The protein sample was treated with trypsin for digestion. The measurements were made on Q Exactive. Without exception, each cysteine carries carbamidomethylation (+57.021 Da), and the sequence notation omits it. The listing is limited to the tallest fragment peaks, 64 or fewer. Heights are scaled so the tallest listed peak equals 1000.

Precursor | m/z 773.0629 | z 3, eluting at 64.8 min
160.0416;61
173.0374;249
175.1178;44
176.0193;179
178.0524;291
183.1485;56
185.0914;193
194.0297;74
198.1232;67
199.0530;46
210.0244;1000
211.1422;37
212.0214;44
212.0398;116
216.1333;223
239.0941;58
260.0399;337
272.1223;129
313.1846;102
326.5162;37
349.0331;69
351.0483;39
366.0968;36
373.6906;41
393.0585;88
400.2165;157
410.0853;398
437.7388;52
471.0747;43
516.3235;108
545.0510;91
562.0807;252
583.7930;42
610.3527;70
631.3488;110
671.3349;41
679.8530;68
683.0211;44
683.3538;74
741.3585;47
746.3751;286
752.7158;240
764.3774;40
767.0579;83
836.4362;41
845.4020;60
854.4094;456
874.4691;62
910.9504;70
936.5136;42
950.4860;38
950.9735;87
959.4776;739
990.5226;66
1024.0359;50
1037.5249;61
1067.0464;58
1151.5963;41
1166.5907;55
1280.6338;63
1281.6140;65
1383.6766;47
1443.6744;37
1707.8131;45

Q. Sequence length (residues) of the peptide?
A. Residues: 20.

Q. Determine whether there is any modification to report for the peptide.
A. Yes. Modification(s): deamidation on N15.

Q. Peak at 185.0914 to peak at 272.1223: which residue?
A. The match is serine (S): gap 87.0309, residue mass 87.0320.

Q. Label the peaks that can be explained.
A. 175.1178 y1; 183.1485 internal PL-28; 185.0914 b2; 198.1232 internal SK-18; 211.1422 internal PL; 216.1333 internal SK; 272.1223 b3; 313.1846 internal PSK; 373.6906 y6^2+; 400.2165 b4; 437.7388 y7^2+; 516.3235 y4; 583.7930 y9^2+; 610.3527 b6; 631.3488 y5; 741.3585 y12^2+; 746.3751 y6; 767.0579 prec-18^3+; 845.4020 y14-18^2+; 854.4094 y14^2+; 874.4691 y7; 910.9504 y15^2+; 959.4776 y16^2+; 1037.5249 y8; 1067.0464 y18^2+; 1151.5963 b11; 1280.6338 b12; 1281.6140 y10; 1707.8131 y14

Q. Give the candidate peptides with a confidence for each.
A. SPSKPLPEVTDEYKN[Deamidated]DVKNR
ID confidence: secure, 99%

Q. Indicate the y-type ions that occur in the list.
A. y1, y4, y5, y6, y7, y8, y9, y10, y12, y14, y15, y16 and y18.

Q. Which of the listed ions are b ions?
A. b2, b3, b4, b6, b11 and b12.

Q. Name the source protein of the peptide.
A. Lupus La protein (SSB, P05455, Homo sapiens), residues 92 to 111.